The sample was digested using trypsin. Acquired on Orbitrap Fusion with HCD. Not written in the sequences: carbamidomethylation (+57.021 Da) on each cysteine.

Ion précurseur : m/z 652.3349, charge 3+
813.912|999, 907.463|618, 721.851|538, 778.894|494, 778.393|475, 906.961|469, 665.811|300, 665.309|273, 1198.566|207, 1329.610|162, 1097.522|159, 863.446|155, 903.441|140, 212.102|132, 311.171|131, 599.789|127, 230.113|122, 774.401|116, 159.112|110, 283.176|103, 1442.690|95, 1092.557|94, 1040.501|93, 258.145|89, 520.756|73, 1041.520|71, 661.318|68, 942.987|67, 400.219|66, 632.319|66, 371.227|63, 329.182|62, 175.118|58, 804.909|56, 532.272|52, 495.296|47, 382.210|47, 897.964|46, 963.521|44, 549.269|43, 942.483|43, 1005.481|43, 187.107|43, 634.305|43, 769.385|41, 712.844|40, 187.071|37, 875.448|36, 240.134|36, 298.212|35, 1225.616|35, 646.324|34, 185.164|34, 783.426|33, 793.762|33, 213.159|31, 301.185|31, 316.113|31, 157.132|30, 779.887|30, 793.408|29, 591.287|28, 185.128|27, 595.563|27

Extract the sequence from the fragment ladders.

The precursor m/z of 652.3349 at charge 3+ translates to a neutral mass of 1953.983 Da.

y fragments, read from the C-terminus, starting with one water and one proton (19.018):
y1 175.118: +156.100 = R
y 532.272: +357.154 = a gap, left open
y 661.318: +129.046 = E
y 774.401: +113.083 = L/I
y 903.441: +129.040 = E
y 1040.501: +137.060 = H
y 1097.522: +57.021 = G
y 1198.566: +101.044 = T
y 1329.610: +131.044 = M
y 1442.690: +113.080 = L/I
Final y -> MH+: 512.30 = a gap, left open

The b ions, taken from the N-terminus, build up from a proton (1.007):
b 230.113: +229.106 = a gap that could be Q + T
b 329.182: +99.069 = V
b 400.219: +71.037 = A

Between the cleavages of b 400.219 and y 1442.690, by the precursor mass: 113.09 = L/I

These singly charged ions give only part of the sequence: <gap 229.106>VALLMTGHELE<gap 357.154>R. Read L as L or I.

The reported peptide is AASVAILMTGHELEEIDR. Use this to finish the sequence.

The gap of 229.106 is AAS, calculated 229.106.
The gap of 357.154 is EID, calculated 357.154.
Peptide mass: 1953.983 Da (calculated).

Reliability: 0.99
Annotation: 813.912 y14++, 907.463 y16++ isotope, 721.851 y12++, 778.894 y13++ isotope, 778.393 y13++, 906.961 y16++, 665.811 y11++ isotope, 665.309 y11++, 1198.566 y10, 1329.610 y11, 1097.522 y9, 863.446 y15++, 903.441 y7, 212.102 b3-H2O, 311.171 b4-H2O, 599.789 y10++, 230.113 b3, 774.401 y6, 159.112 internal SV-CO, 1442.690 y12, 1040.501 y8, 258.145 internal ASV, 520.756 y8++, 661.318 y5, 942.987 y17++ isotope, 400.219 b5, 371.227 internal SVAI, 329.182 b4, 175.118 y1, 804.909 y14-H2O++, 532.272 y4, 495.296 b6-H2O, 382.210 b5-H2O, 897.964 y16-H2O++, 549.269 y9++, 942.483 y17++, 187.107 internal SV, 769.385 y13-H2O++, 712.844 y12-H2O++, 240.134 internal ASV-H2O, 298.212 internal AIL, 301.185 a4, 157.132 internal AI-CO, 185.128 internal AI